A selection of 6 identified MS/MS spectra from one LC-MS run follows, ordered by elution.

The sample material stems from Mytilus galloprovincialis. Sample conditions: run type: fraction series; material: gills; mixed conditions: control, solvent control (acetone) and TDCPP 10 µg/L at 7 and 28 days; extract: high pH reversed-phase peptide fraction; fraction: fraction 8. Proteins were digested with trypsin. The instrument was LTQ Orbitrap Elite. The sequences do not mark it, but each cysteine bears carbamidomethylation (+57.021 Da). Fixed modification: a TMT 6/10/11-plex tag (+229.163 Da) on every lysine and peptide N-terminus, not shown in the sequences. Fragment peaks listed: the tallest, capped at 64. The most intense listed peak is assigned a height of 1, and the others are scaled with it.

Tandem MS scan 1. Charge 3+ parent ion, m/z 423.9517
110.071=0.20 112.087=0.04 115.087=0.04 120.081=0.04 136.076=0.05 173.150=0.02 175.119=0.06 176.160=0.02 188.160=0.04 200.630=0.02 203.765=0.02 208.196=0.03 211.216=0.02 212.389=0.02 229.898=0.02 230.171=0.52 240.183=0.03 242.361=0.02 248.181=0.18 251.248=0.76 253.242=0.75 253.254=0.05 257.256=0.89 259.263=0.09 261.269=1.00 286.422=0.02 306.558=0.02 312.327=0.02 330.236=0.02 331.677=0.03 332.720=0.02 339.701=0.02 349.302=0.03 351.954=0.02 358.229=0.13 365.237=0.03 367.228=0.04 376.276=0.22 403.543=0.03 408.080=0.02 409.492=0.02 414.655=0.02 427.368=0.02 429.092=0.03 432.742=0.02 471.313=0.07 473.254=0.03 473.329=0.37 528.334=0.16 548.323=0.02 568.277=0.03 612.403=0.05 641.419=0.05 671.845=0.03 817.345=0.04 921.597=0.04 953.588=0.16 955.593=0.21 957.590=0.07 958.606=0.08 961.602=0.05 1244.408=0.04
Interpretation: QLGLRPK (90%)
Ions assigned:
110.071=0.20[unknown] 112.087=0.04[R-NH3 immonium] 115.087=0.04[unknown] 120.081=0.04[unknown] 136.076=0.05[unknown] 173.150=0.02[unknown] 175.119=0.06[unknown] 176.160=0.02[unknown] 188.160=0.04[unknown] 200.630=0.02[unknown] 203.765=0.02[unknown] 208.196=0.03[unknown] 211.216=0.02[unknown] 212.389=0.02[unknown] 229.898=0.02[unknown] 230.171=0.52[tag ion] 240.183=0.03[unknown] 242.361=0.02[unknown] 248.181=0.18[unknown] 251.248=0.76[unknown] 253.242=0.75[unknown] 253.254=0.05[unknown] 257.256=0.89[unknown] 259.263=0.09[unknown] 261.269=1.00[unknown] 286.422=0.02[unknown] 306.558=0.02[unknown] 312.327=0.02[unknown] 330.236=0.02[a1] 331.677=0.03[unknown] 332.720=0.02[unknown] 339.701=0.02[unknown] 349.302=0.03[unknown] 351.954=0.02[unknown] 358.229=0.13[b1] 365.237=0.03[unknown] 367.228=0.04[unknown] 376.276=0.22[y1] 403.543=0.03[unknown] 408.080=0.02[unknown] 409.492=0.02[unknown] 414.655=0.02[unknown] 427.368=0.02[unknown] 429.092=0.03[unknown] 432.742=0.02[unknown] 471.313=0.07[b2] 473.254=0.03[unknown] 473.329=0.37[y2] 528.334=0.16[b3] 548.323=0.02[unknown] 568.277=0.03[unknown] 612.403=0.05[y3-NH3] 641.419=0.05[b4] 671.845=0.03[unknown] 817.345=0.04[unknown] 921.597=0.04[unknown] 953.588=0.16[unknown] 955.593=0.21[unknown] 957.590=0.07[unknown] 958.606=0.08[unknown] 961.602=0.05[unknown] 1244.408=0.04[unknown]

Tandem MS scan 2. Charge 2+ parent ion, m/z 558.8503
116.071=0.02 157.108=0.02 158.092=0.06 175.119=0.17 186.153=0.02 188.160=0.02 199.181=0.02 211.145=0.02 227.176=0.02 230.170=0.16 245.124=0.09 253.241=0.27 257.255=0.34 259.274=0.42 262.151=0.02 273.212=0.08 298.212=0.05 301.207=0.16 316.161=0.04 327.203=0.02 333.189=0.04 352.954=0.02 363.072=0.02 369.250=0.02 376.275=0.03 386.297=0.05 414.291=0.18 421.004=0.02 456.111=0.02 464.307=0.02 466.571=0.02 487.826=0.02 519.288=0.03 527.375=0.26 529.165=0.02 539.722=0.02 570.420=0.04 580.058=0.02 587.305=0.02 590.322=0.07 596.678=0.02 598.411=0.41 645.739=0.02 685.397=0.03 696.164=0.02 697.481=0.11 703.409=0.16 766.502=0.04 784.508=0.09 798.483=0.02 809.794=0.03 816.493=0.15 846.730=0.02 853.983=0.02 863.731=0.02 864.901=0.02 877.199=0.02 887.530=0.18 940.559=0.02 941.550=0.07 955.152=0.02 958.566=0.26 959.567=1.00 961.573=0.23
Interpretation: AILAVSASR (99%)
Ions assigned:
116.071=0.02[unknown] 157.108=0.02[y1-H2O] 158.092=0.06[y1-NH3] 175.119=0.17[y1] 186.153=0.02[unknown] 188.160=0.02[unknown] 199.181=0.02[unknown] 211.145=0.02[unknown] 227.176=0.02[unknown] 230.170=0.16[tag ion] 245.124=0.09[y2-NH3] 253.241=0.27[unknown] 257.255=0.34[unknown] 259.274=0.42[unknown] 262.151=0.02[y2] 273.212=0.08[a1] 298.212=0.05[int(ILA)] 301.207=0.16[b1] 316.161=0.04[y3-NH3] 327.203=0.02[unknown] 333.189=0.04[y3] 352.954=0.02[unknown] 363.072=0.02[unknown] 369.250=0.02[unknown] 376.275=0.03[unknown] 386.297=0.05[a2] 414.291=0.18[b2] 421.004=0.02[unknown] 456.111=0.02[unknown] 464.307=0.02[unknown] 466.571=0.02[unknown] 487.826=0.02[unknown] 519.288=0.03[y5] 527.375=0.26[b3] 529.165=0.02[unknown] 539.722=0.02[unknown] 570.420=0.04[a4] 580.058=0.02[unknown] 587.305=0.02[unknown] 590.322=0.07[y6] 596.678=0.02[unknown] 598.411=0.41[b4] 645.739=0.02[unknown] 685.397=0.03[y7-H2O] 696.164=0.02[unknown] 697.481=0.11[b5] 703.409=0.16[y7] 766.502=0.04[b6-H2O] 784.508=0.09[b6] 798.483=0.02[y8-H2O] 809.794=0.03[unknown] 816.493=0.15[y8] 846.730=0.02[unknown] 853.983=0.02[unknown] 863.731=0.02[unknown] 864.901=0.02[unknown] 877.199=0.02[unknown] 887.530=0.18[unknown] 940.559=0.02[unknown] 941.550=0.07[unknown] 955.152=0.02[unknown] 958.566=0.26[unknown] 959.567=1.00[unknown] 961.573=0.23[unknown]

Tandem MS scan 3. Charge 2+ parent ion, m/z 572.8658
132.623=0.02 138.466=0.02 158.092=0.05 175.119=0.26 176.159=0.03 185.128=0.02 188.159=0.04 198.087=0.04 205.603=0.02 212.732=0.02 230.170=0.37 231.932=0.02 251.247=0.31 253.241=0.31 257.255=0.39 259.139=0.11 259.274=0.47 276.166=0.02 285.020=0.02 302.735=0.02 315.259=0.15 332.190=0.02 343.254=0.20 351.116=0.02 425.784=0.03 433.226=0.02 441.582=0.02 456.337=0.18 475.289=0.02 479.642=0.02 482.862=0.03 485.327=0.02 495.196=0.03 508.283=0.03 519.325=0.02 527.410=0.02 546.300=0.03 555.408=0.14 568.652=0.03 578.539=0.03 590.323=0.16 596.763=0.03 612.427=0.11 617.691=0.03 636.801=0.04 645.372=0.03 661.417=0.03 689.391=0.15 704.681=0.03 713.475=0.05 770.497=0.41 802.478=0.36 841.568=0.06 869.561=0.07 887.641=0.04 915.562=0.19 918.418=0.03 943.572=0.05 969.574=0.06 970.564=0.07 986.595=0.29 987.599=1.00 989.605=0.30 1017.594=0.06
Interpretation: LLVGTGVTR (99%)
Ions assigned:
132.623=0.02[unknown] 138.466=0.02[unknown] 158.092=0.05[y1-NH3] 175.119=0.26[y1] 176.159=0.03[unknown] 185.128=0.02[unknown] 188.159=0.04[unknown] 198.087=0.04[unknown] 205.603=0.02[unknown] 212.732=0.02[unknown] 230.170=0.37[tag ion] 231.932=0.02[unknown] 251.247=0.31[unknown] 253.241=0.31[unknown] 257.255=0.39[unknown] 259.139=0.11[y2-NH3] 259.274=0.47[unknown] 276.166=0.02[y2] 285.020=0.02[unknown] 302.735=0.02[unknown] 315.259=0.15[a1] 332.190=0.02[unknown] 343.254=0.20[b1] 351.116=0.02[unknown] 425.784=0.03[unknown] 433.226=0.02[unknown] 441.582=0.02[unknown] 456.337=0.18[b2] 475.289=0.02[unknown] 479.642=0.02[unknown] 482.862=0.03[unknown] 485.327=0.02[unknown] 495.196=0.03[unknown] 508.283=0.03[unknown] 519.325=0.02[unknown] 527.410=0.02[a3] 546.300=0.03[unknown] 555.408=0.14[b3] 568.652=0.03[unknown] 578.539=0.03[unknown] 590.323=0.16[y6] 596.763=0.03[unknown] 612.427=0.11[b4] 617.691=0.03[unknown] 636.801=0.04[unknown] 645.372=0.03[unknown] 661.417=0.03[unknown] 689.391=0.15[y7] 704.681=0.03[unknown] 713.475=0.05[b5] 770.497=0.41[b6] 802.478=0.36[y8] 841.568=0.06[a7] 869.561=0.07[b7] 887.641=0.04[unknown] 915.562=0.19[unknown] 918.418=0.03[unknown] 943.572=0.05[unknown] 969.574=0.06[unknown] 970.564=0.07[unknown] 986.595=0.29[unknown] 987.599=1.00[unknown] 989.605=0.30[unknown] 1017.594=0.06[unknown]

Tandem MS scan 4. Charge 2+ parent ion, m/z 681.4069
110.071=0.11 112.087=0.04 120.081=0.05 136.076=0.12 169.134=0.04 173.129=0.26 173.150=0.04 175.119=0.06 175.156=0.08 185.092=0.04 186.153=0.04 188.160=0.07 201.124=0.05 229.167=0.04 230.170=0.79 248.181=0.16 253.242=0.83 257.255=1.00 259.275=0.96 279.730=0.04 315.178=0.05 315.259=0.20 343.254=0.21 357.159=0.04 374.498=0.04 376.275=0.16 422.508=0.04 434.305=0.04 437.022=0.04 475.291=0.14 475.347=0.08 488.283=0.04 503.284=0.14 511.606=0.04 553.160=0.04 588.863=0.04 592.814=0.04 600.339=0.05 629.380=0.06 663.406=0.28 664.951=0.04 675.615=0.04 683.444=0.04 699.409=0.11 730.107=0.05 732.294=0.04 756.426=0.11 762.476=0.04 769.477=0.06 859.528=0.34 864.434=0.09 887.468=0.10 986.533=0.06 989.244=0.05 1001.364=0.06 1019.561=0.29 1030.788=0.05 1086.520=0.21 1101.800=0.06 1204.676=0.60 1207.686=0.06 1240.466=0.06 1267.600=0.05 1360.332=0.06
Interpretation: ICPVGMVK (99%)
Ions assigned:
110.071=0.11[unknown] 112.087=0.04[unknown] 120.081=0.05[unknown] 136.076=0.12[unknown] 169.134=0.04[unknown] 173.129=0.26[unknown] 173.150=0.04[unknown] 175.119=0.06[unknown] 175.156=0.08[unknown] 185.092=0.04[unknown] 186.153=0.04[unknown] 188.160=0.07[unknown] 201.124=0.05[unknown] 229.167=0.04[unknown] 230.170=0.79[tag ion] 248.181=0.16[unknown] 253.242=0.83[unknown] 257.255=1.00[unknown] 259.275=0.96[unknown] 279.730=0.04[unknown] 315.178=0.05[unknown] 315.259=0.20[a1] 343.254=0.21[b1] 357.159=0.04[int(CPV)] 374.498=0.04[unknown] 376.275=0.16[y1] 422.508=0.04[unknown] 434.305=0.04[unknown] 437.022=0.04[unknown] 475.291=0.14[a2] 475.347=0.08[y2] 488.283=0.04[unknown] 503.284=0.14[b2] 511.606=0.04[unknown] 553.160=0.04[unknown] 588.863=0.04[unknown] 592.814=0.04[unknown] 600.339=0.05[b3] 629.380=0.06[unknown] 663.406=0.28[y4] 664.951=0.04[unknown] 675.615=0.04[unknown] 683.444=0.04[unknown] 699.409=0.11[b4] 730.107=0.05[unknown] 732.294=0.04[unknown] 756.426=0.11[b5] 762.476=0.04[y5] 769.477=0.06[unknown] 859.528=0.34[y6] 864.434=0.09[unknown] 887.468=0.10[b6] 986.533=0.06[b7] 989.244=0.05[unknown] 1001.364=0.06[unknown] 1019.561=0.29[y7] 1030.788=0.05[unknown] 1086.520=0.21[unknown] 1101.800=0.06[unknown] 1204.676=0.60[unknown] 1207.686=0.06[unknown] 1240.466=0.06[unknown] 1267.600=0.05[unknown] 1360.332=0.06[unknown]

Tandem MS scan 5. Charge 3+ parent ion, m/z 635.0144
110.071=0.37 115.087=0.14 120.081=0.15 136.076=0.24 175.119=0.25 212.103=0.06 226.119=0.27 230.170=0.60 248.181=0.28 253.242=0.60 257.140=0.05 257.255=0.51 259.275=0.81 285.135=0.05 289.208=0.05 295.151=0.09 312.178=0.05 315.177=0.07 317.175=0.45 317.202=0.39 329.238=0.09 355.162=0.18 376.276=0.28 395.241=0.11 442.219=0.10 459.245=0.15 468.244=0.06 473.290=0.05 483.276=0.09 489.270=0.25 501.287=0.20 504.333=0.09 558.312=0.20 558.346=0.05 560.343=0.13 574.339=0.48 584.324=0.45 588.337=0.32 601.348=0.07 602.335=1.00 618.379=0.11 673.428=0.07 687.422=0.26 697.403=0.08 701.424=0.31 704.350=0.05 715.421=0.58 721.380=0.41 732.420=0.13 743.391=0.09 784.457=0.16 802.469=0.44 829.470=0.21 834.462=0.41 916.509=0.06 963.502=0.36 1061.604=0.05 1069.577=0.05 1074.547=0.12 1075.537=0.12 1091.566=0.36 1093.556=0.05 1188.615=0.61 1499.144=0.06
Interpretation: SPSTLPQELYVFHR (99%)
Ions assigned:
110.071=0.37[H immonium] 115.087=0.14[unknown] 120.081=0.15[F immonium] 136.076=0.24[Y immonium] 175.119=0.25[y1] 212.103=0.06[unknown] 226.119=0.27[int(PQ)] 230.170=0.60[tag ion] 248.181=0.28[unknown] 253.242=0.60[unknown] 257.140=0.05[int(FH-CO)] 257.255=0.51[unknown] 259.275=0.81[unknown] 285.135=0.05[int(FH)] 289.208=0.05[a1] 295.151=0.09[y2-NH3] 312.178=0.05[y2] 315.177=0.07[unknown] 317.175=0.45[unknown] 317.202=0.39[b1] 329.238=0.09[unknown] 355.162=0.18[int(PQE)] 376.276=0.28[unknown] 395.241=0.11[unknown] 442.219=0.10[y3-NH3] 459.245=0.15[y3] 468.244=0.06[int(LPQE)] 473.290=0.05[a3] 483.276=0.09[b3-H2O] 489.270=0.25[unknown] 501.287=0.20[b3] 504.333=0.09[unknown] 558.312=0.20[y4] 558.346=0.05[unknown] 560.343=0.13[unknown] 574.339=0.48[a4] 584.324=0.45[b4-H2O] 588.337=0.32[unknown] 601.348=0.07[unknown] 602.335=1.00[b4] 618.379=0.11[unknown] 673.428=0.07[unknown] 687.422=0.26[a5] 697.403=0.08[b5-H2O] 701.424=0.31[unknown] 704.350=0.05[y5-NH3] 715.421=0.58[b5] 721.380=0.41[y5] 732.420=0.13[unknown] 743.391=0.09[unknown] 784.457=0.16[unknown] 802.469=0.44[unknown] 829.470=0.21[unknown] 834.462=0.41[y6] 916.509=0.06[unknown] 963.502=0.36[y7] 1061.604=0.05[unknown] 1069.577=0.05[b8] 1074.547=0.12[unknown] 1075.537=0.12[unknown] 1091.566=0.36[y8] 1093.556=0.05[unknown] 1188.615=0.61[y9] 1499.144=0.06[unknown]

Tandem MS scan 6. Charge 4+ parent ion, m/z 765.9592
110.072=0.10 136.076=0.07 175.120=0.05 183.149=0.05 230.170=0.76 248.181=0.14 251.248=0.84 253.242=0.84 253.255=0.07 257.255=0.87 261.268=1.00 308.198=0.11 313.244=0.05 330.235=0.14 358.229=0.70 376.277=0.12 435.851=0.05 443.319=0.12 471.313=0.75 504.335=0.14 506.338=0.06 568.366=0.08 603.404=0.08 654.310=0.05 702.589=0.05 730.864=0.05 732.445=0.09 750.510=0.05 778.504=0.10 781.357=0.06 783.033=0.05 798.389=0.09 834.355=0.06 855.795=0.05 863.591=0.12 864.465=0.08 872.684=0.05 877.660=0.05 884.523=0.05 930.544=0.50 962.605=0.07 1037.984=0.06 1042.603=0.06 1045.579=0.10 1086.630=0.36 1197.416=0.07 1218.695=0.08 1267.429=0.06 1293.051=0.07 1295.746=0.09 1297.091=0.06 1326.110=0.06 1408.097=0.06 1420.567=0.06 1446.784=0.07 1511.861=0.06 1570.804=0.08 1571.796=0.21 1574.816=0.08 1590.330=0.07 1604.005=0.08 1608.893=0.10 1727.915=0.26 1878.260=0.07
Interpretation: QLPPIVVKPQGPFRDPTEVQK (99%)
Ions assigned:
110.072=0.10[unknown] 136.076=0.07[unknown] 175.120=0.05[unknown] 183.149=0.05[unknown] 230.170=0.76[tag ion] 248.181=0.14[unknown] 251.248=0.84[unknown] 253.242=0.84[unknown] 253.255=0.07[unknown] 257.255=0.87[unknown] 261.268=1.00[unknown] 308.198=0.11[int(LPP)] 313.244=0.05[unknown] 330.235=0.14[a1] 358.229=0.70[b1] 376.277=0.12[y1] 435.851=0.05[unknown] 443.319=0.12[a2] 471.313=0.75[b2] 504.335=0.14[y2] 506.338=0.06[unknown] 568.366=0.08[b3] 603.404=0.08[y3] 654.310=0.05[unknown] 702.589=0.05[unknown] 730.864=0.05[unknown] 732.445=0.09[y4] 750.510=0.05[a5] 778.504=0.10[b5] 781.357=0.06[unknown] 783.033=0.05[unknown] 798.389=0.09[unknown] 834.355=0.06[unknown] 855.795=0.05[unknown] 863.591=0.12[int(PPIVVK)] 864.465=0.08[y13++] 872.684=0.05[unknown] 877.660=0.05[unknown] 884.523=0.05[unknown] 930.544=0.50[y6] 962.605=0.07[unknown] 1037.984=0.06[unknown] 1042.603=0.06[unknown] 1045.579=0.10[y7] 1086.630=0.36[unknown] 1197.416=0.07[unknown] 1218.695=0.08[unknown] 1267.429=0.06[unknown] 1293.051=0.07[unknown] 1295.746=0.09[unknown] 1297.091=0.06[unknown] 1326.110=0.06[unknown] 1408.097=0.06[unknown] 1420.567=0.06[unknown] 1446.784=0.07[unknown] 1511.861=0.06[unknown] 1570.804=0.08[unknown] 1571.796=0.21[unknown] 1574.816=0.08[unknown] 1590.330=0.07[unknown] 1604.005=0.08[unknown] 1608.893=0.10[unknown] 1727.915=0.26[y13] 1878.260=0.07[unknown]